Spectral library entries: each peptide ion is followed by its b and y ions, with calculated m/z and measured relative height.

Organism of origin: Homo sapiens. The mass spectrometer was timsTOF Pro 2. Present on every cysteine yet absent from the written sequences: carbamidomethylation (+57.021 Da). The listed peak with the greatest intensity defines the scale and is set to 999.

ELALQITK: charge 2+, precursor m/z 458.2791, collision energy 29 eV
mz:248.16, rel:759, annotation:y2
mz:314.17, rel:421, annotation:b3
mz:361.24, rel:481, annotation:y3
mz:489.30, rel:831, annotation:y4
mz:602.39, rel:879, annotation:y5
mz:673.42, rel:999, annotation:y6

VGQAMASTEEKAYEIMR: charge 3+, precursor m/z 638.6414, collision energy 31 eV
mz:285.16, rel:271, annotation:b3
mz:306.16, rel:999, annotation:y2
mz:455.74, rel:449, annotation:y7++
mz:487.23, rel:372, annotation:b5
mz:520.27, rel:457, annotation:y8++
mz:635.31, rel:517, annotation:y10++
mz:678.83, rel:195, annotation:y11++
mz:711.35, rel:483, annotation:y5
mz:714.35, rel:567, annotation:y12++
mz:779.87, rel:339, annotation:y13++
mz:782.39, rel:212, annotation:y6
mz:815.38, rel:440, annotation:y14++
mz:907.92, rel:517, annotation:y16++
mz:910.48, rel:102, annotation:y7
mz:1039.52, rel:119, annotation:y8
mz:1168.57, rel:212, annotation:y9
mz:1269.61, rel:93, annotation:y10
mz:1356.65, rel:93, annotation:y11

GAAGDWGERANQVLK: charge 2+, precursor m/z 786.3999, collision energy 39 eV
mz:260.20, rel:652, annotation:y2
mz:558.23, rel:333, annotation:b6
mz:615.25, rel:434, annotation:b7
mz:828.51, rel:217, annotation:y7
mz:900.40, rel:348, annotation:b9
mz:971.43, rel:507, annotation:b10
mz:1014.57, rel:159, annotation:y9
mz:1213.53, rel:174, annotation:b12
mz:1312.60, rel:507, annotation:b13
mz:1315.68, rel:290, annotation:y11
mz:1372.70, rel:999, annotation:y12
mz:1425.69, rel:159, annotation:b14

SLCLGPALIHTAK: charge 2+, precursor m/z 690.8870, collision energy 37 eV
mz:218.15, rel:541, annotation:y2
mz:361.15, rel:132, annotation:b3
mz:456.26, rel:999, annotation:y4
mz:474.24, rel:650, annotation:b4
mz:531.26, rel:120, annotation:b5
mz:569.34, rel:253, annotation:y5
mz:682.42, rel:698, annotation:y6
mz:753.46, rel:590, annotation:y7
mz:850.51, rel:337, annotation:y8
mz:907.54, rel:842, annotation:y9
mz:925.52, rel:132, annotation:b9
mz:1020.62, rel:421, annotation:y10
mz:1062.58, rel:289, annotation:b10
mz:1180.65, rel:445, annotation:y11

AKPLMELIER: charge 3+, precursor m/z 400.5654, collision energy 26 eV
mz:304.16, rel:421, annotation:y2
mz:410.28, rel:368, annotation:b4
mz:417.25, rel:876, annotation:y3
mz:530.33, rel:999, annotation:y4
mz:659.37, rel:175, annotation:y5

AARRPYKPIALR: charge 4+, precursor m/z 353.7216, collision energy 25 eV
mz:276.67, rel:856, annotation:b5++
mz:288.20, rel:272, annotation:y2
mz:299.18, rel:285, annotation:b3
mz:358.20, rel:285, annotation:b6++
mz:359.24, rel:999, annotation:y3
mz:422.25, rel:688, annotation:b7++
mz:472.32, rel:571, annotation:y4
mz:552.34, rel:285, annotation:b5
mz:569.38, rel:311, annotation:y5
mz:715.40, rel:285, annotation:b6

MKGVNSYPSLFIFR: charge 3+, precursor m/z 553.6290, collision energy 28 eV
mz:260.14, rel:500, annotation:b2
mz:322.19, rel:289, annotation:y2
mz:348.22, rel:946, annotation:y5++
mz:435.27, rel:302, annotation:y3
mz:440.26, rel:644, annotation:y7++
mz:582.34, rel:999, annotation:y4
mz:617.31, rel:171, annotation:b6
mz:695.42, rel:368, annotation:y5
mz:780.37, rel:355, annotation:b7
mz:782.46, rel:302, annotation:y6
mz:879.51, rel:342, annotation:y7
mz:964.46, rel:447, annotation:b9

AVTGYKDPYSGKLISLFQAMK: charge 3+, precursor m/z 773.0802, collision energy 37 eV
mz:239.13, rel:595, annotation:y4++
mz:272.16, rel:234, annotation:b3
mz:278.15, rel:255, annotation:y2
mz:329.18, rel:106, annotation:b4
mz:349.19, rel:149, annotation:y3
mz:368.19, rel:924, annotation:b7++
mz:477.25, rel:414, annotation:y4
mz:492.25, rel:999, annotation:b5
mz:498.25, rel:106, annotation:b9++
mz:589.85, rel:595, annotation:y10++
mz:620.34, rel:308, annotation:b6
mz:624.32, rel:308, annotation:y5
mz:634.32, rel:489, annotation:b12++
mz:661.88, rel:595, annotation:y12++
mz:690.86, rel:680, annotation:b13++
mz:735.37, rel:574, annotation:b7
mz:737.40, rel:478, annotation:y6
mz:791.94, rel:298, annotation:y14++
mz:824.43, rel:648, annotation:y7
mz:832.42, rel:128, annotation:b8
mz:913.50, rel:106, annotation:y16++
mz:937.52, rel:531, annotation:y8
mz:985.03, rel:319, annotation:b18++
mz:995.03, rel:106, annotation:y17++
mz:995.48, rel:500, annotation:b9
mz:1023.54, rel:234, annotation:y18++
mz:1050.60, rel:468, annotation:y9
mz:1074.06, rel:106, annotation:y19++
mz:1082.52, rel:276, annotation:b10
mz:1139.54, rel:234, annotation:b11
mz:1178.70, rel:117, annotation:y10
mz:1267.63, rel:298, annotation:b12
mz:1322.75, rel:106, annotation:y12
mz:1493.80, rel:117, annotation:b14

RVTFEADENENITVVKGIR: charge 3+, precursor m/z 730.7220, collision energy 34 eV
mz:288.20, rel:284, annotation:y2
mz:317.17, rel:412, annotation:b5++
mz:336.23, rel:354, annotation:y6++
mz:345.22, rel:458, annotation:y3
mz:386.76, rel:999, annotation:y7++
mz:410.20, rel:277, annotation:b7++
mz:443.30, rel:380, annotation:y8++
mz:473.32, rel:290, annotation:y4
mz:474.72, rel:271, annotation:b8++
mz:500.32, rel:161, annotation:y9++
mz:504.29, rel:303, annotation:b4
mz:531.75, rel:64, annotation:b9++
mz:564.84, rel:412, annotation:y10++
mz:572.39, rel:271, annotation:y5
mz:596.27, rel:432, annotation:b10++
mz:621.86, rel:503, annotation:y11++
mz:633.34, rel:129, annotation:b5
mz:653.29, rel:264, annotation:b11++
mz:671.46, rel:142, annotation:y6
mz:686.38, rel:155, annotation:y12++
mz:704.37, rel:200, annotation:b6
mz:709.83, rel:593, annotation:b12++
mz:772.50, rel:419, annotation:y7
mz:819.40, rel:290, annotation:b7
mz:885.59, rel:155, annotation:y8
mz:923.47, rel:180, annotation:b16++
mz:948.44, rel:297, annotation:b8
mz:999.63, rel:77, annotation:y9
mz:1008.52, rel:148, annotation:b18++
mz:1062.49, rel:129, annotation:b9
mz:1128.67, rel:64, annotation:y10
mz:1191.53, rel:226, annotation:b10
mz:1242.72, rel:193, annotation:y11
mz:1305.57, rel:174, annotation:b11

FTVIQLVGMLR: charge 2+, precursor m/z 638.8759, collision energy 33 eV
mz:249.12, rel:357, annotation:b2
mz:419.24, rel:999, annotation:y3
mz:476.26, rel:185, annotation:y4
mz:575.33, rel:585, annotation:y5
mz:688.42, rel:671, annotation:y6
mz:816.48, rel:742, annotation:y7
mz:929.56, rel:871, annotation:y8
mz:1028.63, rel:143, annotation:y9

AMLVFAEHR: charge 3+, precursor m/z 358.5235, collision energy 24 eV
mz:312.18, rel:287, annotation:y2
mz:441.22, rel:274, annotation:y3
mz:512.26, rel:712, annotation:y4
mz:659.33, rel:999, annotation:y5
mz:758.39, rel:150, annotation:y6

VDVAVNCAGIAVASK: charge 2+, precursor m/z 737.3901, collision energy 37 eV
mz:215.10, rel:352, annotation:b2
mz:234.14, rel:654, annotation:y2
mz:305.18, rel:280, annotation:y3
mz:314.17, rel:783, annotation:b3
mz:385.21, rel:999, annotation:b4
mz:404.25, rel:273, annotation:y4
mz:475.29, rel:834, annotation:y5
mz:484.28, rel:417, annotation:b5
mz:588.37, rel:93, annotation:y6
mz:598.32, rel:395, annotation:b6
mz:645.39, rel:295, annotation:y7
mz:716.43, rel:905, annotation:y8
mz:758.35, rel:93, annotation:b7
mz:829.39, rel:295, annotation:b8
mz:876.46, rel:431, annotation:y9
mz:886.41, rel:180, annotation:b9
mz:990.50, rel:719, annotation:y10
mz:1070.53, rel:280, annotation:b11
mz:1089.57, rel:518, annotation:y11
mz:1160.61, rel:316, annotation:y12
mz:1259.68, rel:374, annotation:y13

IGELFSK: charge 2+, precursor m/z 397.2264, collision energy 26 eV
mz:234.14, rel:464, annotation:y2
mz:300.16, rel:606, annotation:b3
mz:381.21, rel:999, annotation:y3
mz:413.24, rel:490, annotation:b4
mz:494.30, rel:214, annotation:y4
mz:623.34, rel:294, annotation:y5
mz:680.36, rel:981, annotation:y6